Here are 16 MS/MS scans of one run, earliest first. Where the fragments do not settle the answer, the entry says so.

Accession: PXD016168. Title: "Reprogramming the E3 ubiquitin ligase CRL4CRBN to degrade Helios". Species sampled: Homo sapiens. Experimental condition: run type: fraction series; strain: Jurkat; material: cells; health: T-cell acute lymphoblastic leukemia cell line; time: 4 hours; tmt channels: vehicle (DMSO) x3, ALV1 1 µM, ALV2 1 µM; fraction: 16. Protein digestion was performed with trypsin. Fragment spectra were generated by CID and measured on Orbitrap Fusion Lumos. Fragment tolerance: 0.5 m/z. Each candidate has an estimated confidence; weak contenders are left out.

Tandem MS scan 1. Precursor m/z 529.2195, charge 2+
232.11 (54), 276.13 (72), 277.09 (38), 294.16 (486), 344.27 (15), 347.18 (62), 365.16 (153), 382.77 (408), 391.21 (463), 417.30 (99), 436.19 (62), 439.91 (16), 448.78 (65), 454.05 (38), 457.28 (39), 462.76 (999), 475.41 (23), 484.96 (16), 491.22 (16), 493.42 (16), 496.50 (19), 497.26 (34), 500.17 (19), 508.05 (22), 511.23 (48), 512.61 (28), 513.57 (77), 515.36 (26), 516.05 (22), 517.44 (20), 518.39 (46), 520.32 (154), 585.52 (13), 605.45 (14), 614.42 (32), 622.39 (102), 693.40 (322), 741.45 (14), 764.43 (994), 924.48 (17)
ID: [TMT6plex]-NM[Oxidation]MAAC[Carbamidomethyl]D [tentative]; or [TMT6plex]-NMM[Oxidation]AAC[Carbamidomethyl]D [tentative]
Ion assignments, assuming the first: b5+ at 764.43; y2+ at 294.16; b4+ at 693.40; prec-H2O++ at 520.32; y3+ at 365.16; b3+ at 622.39; y2-H2O+ at 276.13; y3-H2O+ at 347.18; y4+ at 436.19; b6+ at 924.48; b1+ at 344.27

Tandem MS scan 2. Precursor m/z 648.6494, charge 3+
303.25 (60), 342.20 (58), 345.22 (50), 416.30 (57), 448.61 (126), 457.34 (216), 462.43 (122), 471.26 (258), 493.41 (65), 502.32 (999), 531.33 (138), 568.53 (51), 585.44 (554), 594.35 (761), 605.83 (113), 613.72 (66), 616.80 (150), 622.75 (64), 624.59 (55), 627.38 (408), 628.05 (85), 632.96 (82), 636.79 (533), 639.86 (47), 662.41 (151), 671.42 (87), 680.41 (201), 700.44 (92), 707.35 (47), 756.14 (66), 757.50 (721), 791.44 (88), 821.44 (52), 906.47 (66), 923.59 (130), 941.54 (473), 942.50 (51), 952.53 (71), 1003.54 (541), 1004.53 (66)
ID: [TMT6plex]-QVQN[Deamidated]GPSPDEMDIQR [firm]
Mods: a TMT 6/10/11-plex tag on the N-terminus and deamidation on N4
Protein: Ena/VASP-like protein (EVL, Q9UI08)
Ion assignments: y8++ at 502.32; y10++ at 594.35; b5+ at 757.50; b3+ at 585.44; y8+ at 1003.54; b7+ at 941.54; b7++ at 471.26; b2+ at 457.34; y12++ at 680.41; y5+ at 662.41; y4+ at 531.33; b7-H2O+ at 923.59; b7-H2O++ at 462.43; b4+ at 700.44; y6+ at 791.44; y12-H2O++ at 671.42; b10-H2O++ at 632.96; y7+ at 906.47; y8+ isotope at 1004.53; y8-H2O++ at 493.41; y11++ at 622.75; y2+ at 303.25; y3+ at 416.30; b13++ at 821.44; b7+ isotope at 942.50; b11++ at 707.35

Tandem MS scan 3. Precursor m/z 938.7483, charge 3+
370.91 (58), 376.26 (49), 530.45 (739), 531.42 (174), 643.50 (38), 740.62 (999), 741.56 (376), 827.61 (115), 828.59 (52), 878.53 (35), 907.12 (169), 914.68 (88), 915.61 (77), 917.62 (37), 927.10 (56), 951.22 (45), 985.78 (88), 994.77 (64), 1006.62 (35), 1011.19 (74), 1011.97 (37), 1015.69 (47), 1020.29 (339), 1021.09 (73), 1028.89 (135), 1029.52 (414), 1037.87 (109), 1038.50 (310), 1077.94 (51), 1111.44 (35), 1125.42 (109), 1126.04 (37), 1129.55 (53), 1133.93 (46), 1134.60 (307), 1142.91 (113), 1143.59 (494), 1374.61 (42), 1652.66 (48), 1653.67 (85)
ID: LDSSEMDHSENEDYTM[Oxidation]SSPLPGK[TMT6plex] [good]
Mods: oxidation on M16 and a TMT 6/10/11-plex tag on K23
Protein: Sister chromatid cohesion protein PDS5 homolog B (PDS5B, Q9NTI5)
Ion assignments: y5+ at 740.62; y3+ at 530.45; y5+ isotope at 741.56; y3+ isotope at 531.42; y14++ at 907.12; b18-H2O++ at 1028.89; y6+ at 827.61; b20++ at 1142.91; b18++ at 1037.87; b17-H2O++ or b17-NH3++ at 985.78; y7+ at 914.68; b17++ at 994.77; y5++ at 370.91; y6+ isotope at 828.59; y1+ at 376.26; b14+ at 1652.66; b12+ at 1374.61; y4+ at 643.50

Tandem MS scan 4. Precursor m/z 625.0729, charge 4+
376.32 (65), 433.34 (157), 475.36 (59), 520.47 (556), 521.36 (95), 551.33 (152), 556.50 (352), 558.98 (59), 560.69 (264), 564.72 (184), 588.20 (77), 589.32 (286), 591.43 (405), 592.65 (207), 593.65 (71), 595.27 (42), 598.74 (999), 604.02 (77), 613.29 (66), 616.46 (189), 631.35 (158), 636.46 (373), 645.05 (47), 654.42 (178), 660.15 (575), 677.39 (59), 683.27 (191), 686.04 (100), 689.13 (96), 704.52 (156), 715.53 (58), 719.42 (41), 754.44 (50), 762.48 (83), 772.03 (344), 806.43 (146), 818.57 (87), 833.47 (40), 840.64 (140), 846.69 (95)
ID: [TMT6plex]-SSPSMSPSHGMNIHNLASGK[TMT6plex] [firm]
Mods: a TMT 6/10/11-plex tag on the N-terminus and a TMT 6/10/11-plex tag on K20
Protein: Ran-binding protein 9 (RANBP9, Q96S59)
Ion assignments: b15+++ at 598.74; b17+++ at 660.15; y3+ at 520.47; y4+ at 591.43; b16+++ at 636.46; b13++ at 772.03; b14+++ at 560.69; y14+++ or b9++ at 564.72; y2+ at 433.34; y5+ at 704.52; b6+ at 806.43; b14++ at 840.64; y11++ at 686.04; y14++ at 846.69; y3+ isotope at 521.36; y6+ at 818.57; b12++ at 715.53; y12++ at 754.44; b5+ at 719.42

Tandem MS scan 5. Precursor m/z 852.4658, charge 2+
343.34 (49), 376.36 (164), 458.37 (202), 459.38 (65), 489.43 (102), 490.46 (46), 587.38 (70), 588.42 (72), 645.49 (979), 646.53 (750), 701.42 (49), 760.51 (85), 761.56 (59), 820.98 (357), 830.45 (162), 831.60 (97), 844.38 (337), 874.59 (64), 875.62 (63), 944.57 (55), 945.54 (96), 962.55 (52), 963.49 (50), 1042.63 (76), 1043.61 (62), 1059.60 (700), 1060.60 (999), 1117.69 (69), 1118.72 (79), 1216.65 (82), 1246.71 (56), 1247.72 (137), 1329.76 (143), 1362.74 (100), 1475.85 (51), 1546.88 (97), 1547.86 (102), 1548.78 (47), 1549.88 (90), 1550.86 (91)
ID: [TMT6plex]-IDENENN[Deamidated]GVLK[TMT6plex] [firm]
Mods: a TMT 6/10/11-plex tag on the N-terminus, deamidation on N7 and a TMT 6/10/11-plex tag on K11
Protein: DDB1- and CUL4-associated factor 8 (DCAF8, Q5TAQ9)
Ion assignments: y4+ at 645.49; b7+ at 1059.60; prec-NH3++ at 844.38; b2+ at 458.37; y1+ at 376.36; b5+ at 830.45; y2+ at 489.43; b5+ isotope at 831.60; y5+ at 760.51; b7-NH3+ at 1042.63; y3+ at 588.42; b3+ at 587.38; y8+ at 1117.69; b2+ isotope at 459.38; y6+ at 874.59; b7-NH3+ isotope at 1043.61; y9+ at 1246.71; b6+ at 944.57; b1+ at 343.34; b4+ at 701.42

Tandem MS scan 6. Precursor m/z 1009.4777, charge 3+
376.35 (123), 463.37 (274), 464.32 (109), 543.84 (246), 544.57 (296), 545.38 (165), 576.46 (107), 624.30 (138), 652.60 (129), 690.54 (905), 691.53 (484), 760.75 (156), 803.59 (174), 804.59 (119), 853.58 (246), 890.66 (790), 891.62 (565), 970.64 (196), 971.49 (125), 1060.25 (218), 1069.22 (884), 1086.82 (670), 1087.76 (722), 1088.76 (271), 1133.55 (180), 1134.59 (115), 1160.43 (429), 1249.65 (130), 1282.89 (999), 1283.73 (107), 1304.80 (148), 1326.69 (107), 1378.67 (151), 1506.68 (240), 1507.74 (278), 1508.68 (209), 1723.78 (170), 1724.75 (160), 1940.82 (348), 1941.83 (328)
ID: [TMT6plex]-SDISDQ[Deamidated]EEDEESEGC[Carbamidomethyl]PVSINLSK[TMT6plex] [tentative]; or [TMT6plex]-SDISDQEEDEESEGC[Carbamidomethyl]PVSIN[Deamidated]LSK[TMT6plex] [speculative]
Protein: Pericentriolar material 1 protein (PCM1, Q15154)
Ion assignments, assuming the first: b21++ at 1282.89; y4+ at 690.54; b17++ at 1069.22; y6+ at 890.66; y8+ at 1086.82; y6+ isotope at 891.62; y4+ isotope at 691.53; b15+ at 1940.82; b15+ isotope at 1941.83; b11+ at 1507.74; y2+ at 463.37; y8++ at 543.84; b13-H2O++ at 853.58; b17-H2O++ at 1060.25; b11+ isotope at 1508.68; y5+ at 803.59; b13+ at 1723.78; b13+ isotope at 1724.75; y12++ at 760.75; b10+ at 1378.67; b9+ at 1249.65; y10++ at 652.60; y1+ at 376.35; y2+ isotope at 464.32; y3+ at 576.46

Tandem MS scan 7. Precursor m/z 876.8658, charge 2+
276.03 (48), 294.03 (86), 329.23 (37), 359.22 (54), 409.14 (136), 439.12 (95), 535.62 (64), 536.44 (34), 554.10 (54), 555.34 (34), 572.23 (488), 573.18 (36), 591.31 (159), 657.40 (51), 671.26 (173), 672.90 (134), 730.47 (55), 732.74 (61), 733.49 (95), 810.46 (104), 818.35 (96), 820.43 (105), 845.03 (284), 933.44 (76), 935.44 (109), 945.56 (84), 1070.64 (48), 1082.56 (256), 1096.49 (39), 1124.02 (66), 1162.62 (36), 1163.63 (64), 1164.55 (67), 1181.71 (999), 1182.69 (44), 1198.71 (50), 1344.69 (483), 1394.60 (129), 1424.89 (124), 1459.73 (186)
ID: [TMT6plex]-EPSNYDFVYDC[Carbamidomethyl]N[Deamidated] [firm]
Mods: a TMT 6/10/11-plex tag on the N-terminus, carbamidomethylation on C11 and deamidation on N12
Protein: Engulfment and cell motility protein 1 (ELMO1, Q92556)
Ion assignments: b8+ at 1181.71; y4+ at 572.23; b9+ at 1344.69; b7+ at 1082.56; b10+ at 1459.73; y5+ at 671.26; y3+ at 409.14; y11+ at 1394.60; b6+ at 935.44; b5+ at 820.43; y6+ at 818.35; y2+ at 294.03; y7+ at 933.44; b8-NH3+ at 1164.55; b8-H2O+ at 1163.63; y4-H2O+ at 554.10; b1+ at 359.22; b4+ at 657.40; y2-H2O+ at 276.03; b8+ isotope at 1182.69; y8+ at 1096.49; y4+ isotope at 573.18

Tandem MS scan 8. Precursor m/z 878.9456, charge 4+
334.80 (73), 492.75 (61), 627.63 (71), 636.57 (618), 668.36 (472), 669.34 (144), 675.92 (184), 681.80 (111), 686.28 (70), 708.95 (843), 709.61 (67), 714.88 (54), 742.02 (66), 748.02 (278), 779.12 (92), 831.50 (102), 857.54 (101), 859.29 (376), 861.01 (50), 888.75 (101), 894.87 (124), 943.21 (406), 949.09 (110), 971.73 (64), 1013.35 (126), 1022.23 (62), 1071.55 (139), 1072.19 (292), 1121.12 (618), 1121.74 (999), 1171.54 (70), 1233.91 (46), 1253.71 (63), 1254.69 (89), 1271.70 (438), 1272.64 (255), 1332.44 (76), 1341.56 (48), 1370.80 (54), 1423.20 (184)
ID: [TMT6plex]-REELQVPEFQAC[Carbamidomethyl]PQTVVPQNTYPAGGNPR with an M+1 precursor [good]
Mods: a TMT 6/10/11-plex tag on the N-terminus and carbamidomethylation on C12
Protein: Zinc finger protein 496 (ZNF496, Q96IT1)
Ion assignments: y12++ at 636.57; b17++ at 1121.12; y7+ at 668.36; y12+ at 1271.70; b12++ at 859.29; y12+ isotope at 1272.64; b22++ at 1423.20; y7+ isotope at 669.34; b16++ at 1071.55; b15-H2O++ at 1013.35; y8+ at 831.50; a5+ at 857.54; b11++ at 779.12; y12-NH3+ at 1254.69; b21-H2O++ at 1332.44; y7++ at 334.80; y13++ at 686.28; b14++ at 971.73; y12-H2O+ at 1253.71; b15++ at 1022.23; b6++ at 492.75; y13+ at 1370.80; b21++ at 1341.56; b19++ at 1233.91

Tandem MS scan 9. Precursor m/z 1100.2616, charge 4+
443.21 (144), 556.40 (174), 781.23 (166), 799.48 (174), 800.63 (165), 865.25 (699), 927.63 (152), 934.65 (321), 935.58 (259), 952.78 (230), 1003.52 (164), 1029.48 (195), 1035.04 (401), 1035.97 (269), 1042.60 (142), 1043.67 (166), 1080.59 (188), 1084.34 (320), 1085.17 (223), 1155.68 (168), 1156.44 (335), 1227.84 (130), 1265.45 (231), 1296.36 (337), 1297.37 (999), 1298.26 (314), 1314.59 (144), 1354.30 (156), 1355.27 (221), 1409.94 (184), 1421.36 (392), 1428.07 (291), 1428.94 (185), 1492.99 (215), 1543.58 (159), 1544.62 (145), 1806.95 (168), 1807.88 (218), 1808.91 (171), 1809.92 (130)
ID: [TMT6plex]-NVLGWQDANSTEFDPTTSHPVVVDM[Oxidation]PEHNPGQMGGTMR with an M+1 precursor [tentative]; or [TMT6plex]-NVLGWQDANSTEFDPTTSHPVVVDM[Oxidation]PEHN[Deamidated]PGQMGGTMR [speculative]; or [TMT6plex]-NVLGWQDANSTEFDPTTSHPVVVDM[Oxidation]PEHNPGQ[Deamidated]MGGTMR [speculative]
Ion assignments, assuming the first: y24++ at 1296.36; b19-H2O++ at 1156.44; y9+ at 934.65; b14+ isotope at 1807.88; b3+ at 556.40; b5+ at 799.48; b14+ at 1806.95; b6+ at 927.63; b2+ at 443.21; y12+ or b10+ at 1314.59; b7+ at 1042.60; b9+ at 1227.84

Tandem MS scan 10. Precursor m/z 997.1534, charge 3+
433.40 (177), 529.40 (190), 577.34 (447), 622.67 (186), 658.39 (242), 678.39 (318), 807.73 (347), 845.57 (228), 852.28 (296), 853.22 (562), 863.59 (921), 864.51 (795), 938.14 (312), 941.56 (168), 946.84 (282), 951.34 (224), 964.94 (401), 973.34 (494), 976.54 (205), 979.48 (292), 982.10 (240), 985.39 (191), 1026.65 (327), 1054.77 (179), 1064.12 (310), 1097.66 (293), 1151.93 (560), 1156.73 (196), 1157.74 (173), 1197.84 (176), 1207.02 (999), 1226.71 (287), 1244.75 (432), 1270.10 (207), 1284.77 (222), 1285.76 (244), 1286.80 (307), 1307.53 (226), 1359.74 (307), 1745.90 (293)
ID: [TMT6plex]-SIVESC[Carbamidomethyl]M[Oxidation]SGYN[Deamidated]GTIFAYGQTGSGK[TMT6plex] [fair]
Ion assignments: b20++ at 1207.02; y7+ at 863.59; y4+ at 577.34; y10+ at 1244.75; y8+ at 1026.65; y5+ at 678.39; b15-H2O++ at 938.14; b17++ at 1064.12; b10+ at 1359.74; b14+ at 1745.90; y9+ at 1097.66; y10-H2O+ or b21-H2O++ at 1226.71; b15++ at 946.84; b4+ at 658.39; y7-H2O+ at 845.57; b23++ at 1307.53; b22-H2O++ at 1270.10; b19++ at 1156.73; b3+ at 529.40; y2+ at 433.40

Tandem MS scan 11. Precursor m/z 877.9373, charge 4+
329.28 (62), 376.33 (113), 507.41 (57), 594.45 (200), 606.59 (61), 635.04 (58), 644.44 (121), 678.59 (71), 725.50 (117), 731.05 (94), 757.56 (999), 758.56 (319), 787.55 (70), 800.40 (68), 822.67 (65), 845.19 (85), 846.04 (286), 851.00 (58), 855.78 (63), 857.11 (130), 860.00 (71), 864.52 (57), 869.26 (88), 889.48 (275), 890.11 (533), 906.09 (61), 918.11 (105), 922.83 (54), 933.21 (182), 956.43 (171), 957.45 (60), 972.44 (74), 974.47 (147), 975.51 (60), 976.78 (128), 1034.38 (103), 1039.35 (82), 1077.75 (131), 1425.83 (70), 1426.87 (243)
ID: [TMT6plex]-DSLVLPPTQSSSDSSPPEVSGPSSSQMSMK[TMT6plex] with an M+1 precursor [good]
Mods: a TMT 6/10/11-plex tag on the N-terminus and a TMT 6/10/11-plex tag on K30
Ion assignments: b5+ at 757.56; b5+ isotope at 758.56; y15++ at 889.48; y3+ at 594.45; y16++ at 933.21; y19++ at 1077.75; b15-H2O++ at 857.11; y17++ at 976.78; b4+ at 644.44; y4+ at 725.50; y1+ at 376.33; y18++ at 1034.38; y11++ at 678.59; b14++ at 822.67; y9++ at 606.59; y10++ at 635.04; y2+ at 507.41

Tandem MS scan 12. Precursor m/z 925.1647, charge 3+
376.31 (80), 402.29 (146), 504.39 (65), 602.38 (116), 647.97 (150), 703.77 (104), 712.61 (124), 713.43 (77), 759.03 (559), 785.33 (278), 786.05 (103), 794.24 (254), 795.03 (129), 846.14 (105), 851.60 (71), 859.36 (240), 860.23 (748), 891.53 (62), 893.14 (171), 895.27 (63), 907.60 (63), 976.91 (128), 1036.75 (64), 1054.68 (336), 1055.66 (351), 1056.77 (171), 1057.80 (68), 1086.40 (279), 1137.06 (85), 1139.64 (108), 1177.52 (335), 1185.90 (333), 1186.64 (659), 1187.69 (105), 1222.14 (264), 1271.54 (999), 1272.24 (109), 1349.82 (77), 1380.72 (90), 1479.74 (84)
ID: [TMT6plex]-HLSIAVAATDQSYMPQQVTVAVGR with an M+2 precursor [tentative]; or [TMT6plex]-HLSIAVAATDQSYMPQ[Deamidated]QVTVAVGR with an M+1 precursor [speculative]; or [TMT6plex]-HLSIAVAATDQSYMPQQ[Deamidated]VTVAVGR with an M+1 precursor [speculative]
Protein: Zinc finger ZZ-type and EF-hand domain-containing protein 1 (ZZEF1, O43149)
Ion assignments, assuming the first: y10+ at 1054.68; b20++ or y11+ at 1185.90; b13-H2O++ or b13-NH3++ at 785.33; b13++ at 794.24; b14++ at 859.36; y4+ at 402.29; b12++ at 712.61; y6+ at 602.38; b5++ at 376.31

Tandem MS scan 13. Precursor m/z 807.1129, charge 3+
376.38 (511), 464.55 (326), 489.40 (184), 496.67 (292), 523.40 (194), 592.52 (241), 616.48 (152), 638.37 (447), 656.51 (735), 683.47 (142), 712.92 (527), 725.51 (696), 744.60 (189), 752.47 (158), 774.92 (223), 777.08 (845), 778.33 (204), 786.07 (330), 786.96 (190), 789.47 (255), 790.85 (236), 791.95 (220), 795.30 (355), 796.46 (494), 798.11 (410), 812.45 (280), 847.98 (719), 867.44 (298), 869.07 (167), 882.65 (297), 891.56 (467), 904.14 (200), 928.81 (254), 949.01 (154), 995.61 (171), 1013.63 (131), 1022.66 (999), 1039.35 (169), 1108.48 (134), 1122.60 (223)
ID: [TMT6plex]-IHPMAYQLQLQAASN[Deamidated]FK[TMT6plex] [firm]
Mods: a TMT 6/10/11-plex tag on the N-terminus, deamidation on N15 and a TMT 6/10/11-plex tag on K17
Protein: Casein kinase II subunit beta (CSNK2B, P67870)
Ion assignments: b16++ at 1022.66; b11++ at 777.08; b9++ at 656.51; b13++ at 847.98; y4+ at 725.51; b10++ at 712.92; y1+ at 376.38; y5+ at 796.46; b14++ at 891.56; y3+ at 638.37; y6+ at 867.44; b14-H2O++ at 882.65; b8++ at 592.52; y2+ at 523.40; y7+ at 995.61; y16++ at 1039.35; b15++ at 949.01; y8+ at 1108.48; b16-H2O++ at 1013.63

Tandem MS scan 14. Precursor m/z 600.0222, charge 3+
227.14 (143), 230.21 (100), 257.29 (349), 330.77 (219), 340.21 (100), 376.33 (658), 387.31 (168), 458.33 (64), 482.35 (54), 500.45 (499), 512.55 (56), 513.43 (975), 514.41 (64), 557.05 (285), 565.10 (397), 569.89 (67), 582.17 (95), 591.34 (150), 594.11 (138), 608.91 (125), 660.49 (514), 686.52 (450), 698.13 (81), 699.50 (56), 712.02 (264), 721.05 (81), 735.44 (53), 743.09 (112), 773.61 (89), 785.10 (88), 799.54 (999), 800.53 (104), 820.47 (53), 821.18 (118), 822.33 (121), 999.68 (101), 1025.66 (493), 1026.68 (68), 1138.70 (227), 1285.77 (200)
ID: [TMT6plex]-VEVQ[Deamidated]LPELFHK[TMT6plex] [firm]
Mods: a TMT 6/10/11-plex tag on the N-terminus, deamidation on Q4 and a TMT 6/10/11-plex tag on K11
Protein: Voltage-gated potassium channel subunit beta-2 (KCNAB2, Q13303)
Ion assignments: b5+ at 799.54; y2+ at 513.43; y1+ at 376.33; y3+ at 660.49; y6++ at 500.45; b7+ at 1025.66; b4+ at 686.52; y2++ at 257.29; y7++ at 557.05; b10++ at 712.02; b8+ at 1138.70; y3++ at 330.77; b9+ at 1285.77; y4++ at 387.31; prec-H2O+++ at 594.11; b5+ isotope at 800.53; y6+ at 999.68; y4+ at 773.61; b7+ isotope at 1026.68; b8++ at 569.89; y2+ isotope at 514.41; b2+ at 458.33; y10++ at 735.44

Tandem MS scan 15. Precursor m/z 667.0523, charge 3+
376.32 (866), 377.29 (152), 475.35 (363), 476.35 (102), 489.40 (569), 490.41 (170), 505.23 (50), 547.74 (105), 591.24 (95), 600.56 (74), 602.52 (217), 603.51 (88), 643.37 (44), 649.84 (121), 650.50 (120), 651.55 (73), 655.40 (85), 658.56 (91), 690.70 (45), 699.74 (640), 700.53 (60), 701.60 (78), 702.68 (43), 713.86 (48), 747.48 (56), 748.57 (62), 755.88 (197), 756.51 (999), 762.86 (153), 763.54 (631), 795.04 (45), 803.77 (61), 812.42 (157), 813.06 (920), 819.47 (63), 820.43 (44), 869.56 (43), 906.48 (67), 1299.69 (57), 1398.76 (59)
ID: TTSSQWQSPPVVVILK[TMT6plex] [firm]
Mods: a TMT 6/10/11-plex tag on K16
Protein: Origin recognition complex subunit 3 (ORC3, Q9UBD5)
Ion assignments: y1+ at 376.32; b13++ at 699.74; y2+ at 489.40; y3+ at 602.52; b14++ at 755.88; y2+ isotope at 490.41; b15++ or y12++ at 812.42; b12++ at 649.84; y8++ at 547.74; y9++ at 591.24; y3+ isotope at 603.51; y10++ at 655.40; y4+ at 701.60; b11++ at 600.56; b8+ at 906.48; b7+ at 819.47; b5+ at 505.23; y4+ isotope at 702.68

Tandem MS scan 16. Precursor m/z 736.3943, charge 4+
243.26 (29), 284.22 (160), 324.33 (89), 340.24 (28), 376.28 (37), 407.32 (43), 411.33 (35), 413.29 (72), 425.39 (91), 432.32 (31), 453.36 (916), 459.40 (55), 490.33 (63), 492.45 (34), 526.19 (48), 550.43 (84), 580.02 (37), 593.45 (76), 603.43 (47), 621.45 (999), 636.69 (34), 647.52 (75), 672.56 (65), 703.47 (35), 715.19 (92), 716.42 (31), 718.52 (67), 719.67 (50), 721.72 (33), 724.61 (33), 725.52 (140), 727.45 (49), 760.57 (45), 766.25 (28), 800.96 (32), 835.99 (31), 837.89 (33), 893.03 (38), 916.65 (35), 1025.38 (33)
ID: [TMT6plex]-SN[Deamidated]AHYNLQNAFNLAEQHLGLTK[TMT6plex] [tentative]; or [TMT6plex]-SNAHYN[Deamidated]LQNAFNLAEQHLGLTK[TMT6plex] [speculative]; or [TMT6plex]-SNAHYNLQ[Deamidated]NAFNLAEQHLGLTK[TMT6plex] [speculative]
Ion assignments, assuming the first: y4++ at 324.33; y4+ at 647.52; b10++ at 672.56; y5+ at 760.57; y14++ at 893.03; y1+ at 376.28; b8++ at 580.02; y13++ at 835.99; b2+ at 432.32